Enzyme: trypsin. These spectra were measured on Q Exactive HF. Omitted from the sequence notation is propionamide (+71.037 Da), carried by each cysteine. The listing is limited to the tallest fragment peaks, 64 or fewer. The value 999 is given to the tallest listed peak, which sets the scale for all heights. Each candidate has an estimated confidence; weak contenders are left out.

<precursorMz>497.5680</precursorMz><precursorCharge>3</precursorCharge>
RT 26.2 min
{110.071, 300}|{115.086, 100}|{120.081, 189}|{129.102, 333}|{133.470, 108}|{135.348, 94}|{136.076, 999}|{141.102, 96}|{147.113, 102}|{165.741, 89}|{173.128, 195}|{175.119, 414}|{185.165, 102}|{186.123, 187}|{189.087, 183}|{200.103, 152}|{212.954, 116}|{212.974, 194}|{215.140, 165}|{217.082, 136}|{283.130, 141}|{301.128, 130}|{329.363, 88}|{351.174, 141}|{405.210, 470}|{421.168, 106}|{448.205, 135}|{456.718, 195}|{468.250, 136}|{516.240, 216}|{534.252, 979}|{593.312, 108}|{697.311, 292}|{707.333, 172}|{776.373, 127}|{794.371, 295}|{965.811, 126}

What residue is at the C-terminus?
Arginine (R)

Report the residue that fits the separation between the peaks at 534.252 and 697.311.
Difference 163.059, in line with tyrosine (Y) (residue mass 163.063).

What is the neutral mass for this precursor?
Subtract 1.00728 from the m/z and multiply the result by 3: 1489.682 Da.

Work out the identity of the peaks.
y1 +R (175.119), y3 +TE (405.210), y4 +E (534.252), y5 +Y (697.311), b3 +NVH (351.174), b5 +IE (593.312), b7 +NS (794.371), y4-H2O (516.240), b7-H2O (776.373), a2 (186.123), Imm-H (110.071), Imm-Y (136.076)

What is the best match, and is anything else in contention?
{"NVHIENSYETER": "99%"}

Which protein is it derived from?
Uveal autoantigen with coiled-coil domains and ankyrin repeats protein (UACA, Q8HYY4), residues 1033 to 1044.

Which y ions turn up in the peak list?
y1, y3, y4 and y5.